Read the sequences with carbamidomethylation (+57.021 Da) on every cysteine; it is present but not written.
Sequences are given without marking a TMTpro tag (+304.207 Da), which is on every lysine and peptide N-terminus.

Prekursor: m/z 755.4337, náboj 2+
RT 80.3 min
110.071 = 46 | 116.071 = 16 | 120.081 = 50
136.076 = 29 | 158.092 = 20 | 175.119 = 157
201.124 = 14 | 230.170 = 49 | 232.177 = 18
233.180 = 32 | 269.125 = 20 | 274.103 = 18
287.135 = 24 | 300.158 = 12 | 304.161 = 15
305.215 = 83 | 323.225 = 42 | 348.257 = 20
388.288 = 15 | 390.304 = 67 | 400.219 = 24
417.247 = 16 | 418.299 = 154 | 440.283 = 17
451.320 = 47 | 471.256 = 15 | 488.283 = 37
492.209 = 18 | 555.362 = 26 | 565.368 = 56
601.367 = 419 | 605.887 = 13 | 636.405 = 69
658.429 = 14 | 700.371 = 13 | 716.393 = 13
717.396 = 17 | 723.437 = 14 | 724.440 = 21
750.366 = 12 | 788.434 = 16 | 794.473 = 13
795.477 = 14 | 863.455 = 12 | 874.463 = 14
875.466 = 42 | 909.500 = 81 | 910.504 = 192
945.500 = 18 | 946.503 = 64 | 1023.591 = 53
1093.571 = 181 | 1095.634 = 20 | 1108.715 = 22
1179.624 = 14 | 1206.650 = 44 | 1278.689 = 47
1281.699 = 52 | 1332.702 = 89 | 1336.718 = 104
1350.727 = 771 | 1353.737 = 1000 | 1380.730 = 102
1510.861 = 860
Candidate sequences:
* LFASADIALER: 99%
Mods: only the fixed ones
Precursor error: +0.3 ppm
Intensity explained: 25%
Cleavages seen: 10 of 10
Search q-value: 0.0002
Residues the ladder does not order: none
Labelled peaks: 120.081 [Imm-F]; 158.092 [y1-NH3+]; 175.119 [y1+]; 274.103 [internal SAD]; 287.135 [y2-NH3+]; 300.158 [internal ADI]; 304.161 [y2+]; 305.215 [cleaved tag]; 390.304 [a1+]; 400.219 [y3-NH3+]; 417.247 [y3+]; 418.299 [b1+]; 471.256 [y4-NH3+]; 488.283 [y4+]; 565.368 [b2+]; 601.367 [y5+]; 636.405 [b3+]; 716.393 [y6+]; 723.437 [b4+]; 794.473 [b5+]; 874.463 [y8+]; 909.500 [b6+]; 945.500 [y9+]

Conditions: Sample source (organism): Rattus norvegicus. The sample: material: hippocampus; time: aged (70 weeks old at start); tmt mix: ethanol gavage and water gavage rats; fraction: 7. Cleavage enzyme: trypsin. Run on Q Exactive HF.